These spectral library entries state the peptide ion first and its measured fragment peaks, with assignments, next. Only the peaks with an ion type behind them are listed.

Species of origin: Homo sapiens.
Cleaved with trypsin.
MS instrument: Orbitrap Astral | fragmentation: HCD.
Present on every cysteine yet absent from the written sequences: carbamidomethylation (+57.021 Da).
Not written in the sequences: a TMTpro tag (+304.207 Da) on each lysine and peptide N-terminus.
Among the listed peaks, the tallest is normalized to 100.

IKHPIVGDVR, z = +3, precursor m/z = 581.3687
110.071 5 imm H
175.118 11 y1
257.160 6 y2-NH3
274.187 100 y2
305.214 11 cleaved tag
390.304 7 a1
418.297 4 b1
425.801 6 b2 2+
494.334 8 b3 2+
734.958 24 b8 2+
755.436 21 y7
892.496 8 y8
1307.777 5 y9-NH3
Probability correct: 0.95